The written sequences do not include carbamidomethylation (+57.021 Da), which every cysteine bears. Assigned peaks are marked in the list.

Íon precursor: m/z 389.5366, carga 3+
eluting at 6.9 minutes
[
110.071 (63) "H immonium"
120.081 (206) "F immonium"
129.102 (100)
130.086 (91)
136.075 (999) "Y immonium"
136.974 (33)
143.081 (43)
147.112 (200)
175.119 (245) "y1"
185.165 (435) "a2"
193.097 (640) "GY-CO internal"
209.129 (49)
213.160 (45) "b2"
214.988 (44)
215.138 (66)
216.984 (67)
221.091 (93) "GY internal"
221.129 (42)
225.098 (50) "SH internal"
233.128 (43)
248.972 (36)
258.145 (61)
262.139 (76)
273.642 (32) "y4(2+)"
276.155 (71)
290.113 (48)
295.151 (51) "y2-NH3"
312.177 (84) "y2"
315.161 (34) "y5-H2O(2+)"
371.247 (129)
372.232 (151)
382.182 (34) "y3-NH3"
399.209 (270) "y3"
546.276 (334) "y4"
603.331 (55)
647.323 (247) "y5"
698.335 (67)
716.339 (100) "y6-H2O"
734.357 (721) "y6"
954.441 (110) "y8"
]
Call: LVGYSTFSHR, confident
Mods: none
Molecular formula: C53H79N15O15
Calculated mass: 1165.5880 Da
Mass error: -0.0 ppm
Share of listed intensity explained: 77%
Bond coverage: 7 of 9
Order taken from the database: L1-V2, G3-Y4

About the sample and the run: Proteins were proteolysed with trypsin. Recorded on Orbitrap Fusion Lumos.